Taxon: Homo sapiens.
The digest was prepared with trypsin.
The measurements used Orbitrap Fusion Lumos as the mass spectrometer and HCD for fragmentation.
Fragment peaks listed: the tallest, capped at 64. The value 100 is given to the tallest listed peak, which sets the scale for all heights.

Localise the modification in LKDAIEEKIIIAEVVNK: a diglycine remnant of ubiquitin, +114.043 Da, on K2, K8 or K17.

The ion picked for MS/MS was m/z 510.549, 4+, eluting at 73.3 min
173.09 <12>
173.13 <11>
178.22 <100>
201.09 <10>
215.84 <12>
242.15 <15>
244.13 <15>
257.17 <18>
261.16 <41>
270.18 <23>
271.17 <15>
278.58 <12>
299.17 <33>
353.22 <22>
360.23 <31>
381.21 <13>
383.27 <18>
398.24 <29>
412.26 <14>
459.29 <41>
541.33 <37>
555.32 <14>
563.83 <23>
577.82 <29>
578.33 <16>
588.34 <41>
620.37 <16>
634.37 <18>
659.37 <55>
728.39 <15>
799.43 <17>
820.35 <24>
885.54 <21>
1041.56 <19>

The fragment evidence, b5^2 at 271.17, b5 at 541.33 and b7 at 799.43, agrees with K8 but not with K2. K8, not K17, is consistent with y4 at 459.29, y5 at 588.34 and y6 at 659.37. Position of the modification: K8. Written out: LKDAIEEK(+114.04)IIIAEVVNK.

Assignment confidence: very high
Fragment matches:
- 261.16: y2
- 360.23: y3
- 459.29: y4
- 588.34: y5
- 659.37: y6
- 885.54: y8
- 541.33: b5
- 271.17: b5^2
- 799.43: b7
- 1041.56: b8
- 577.82: b9^2
- 634.37: b10^2
- 244.13: y2-NH3
- 173.09: int(AE-CO)
- 201.09: int(AE)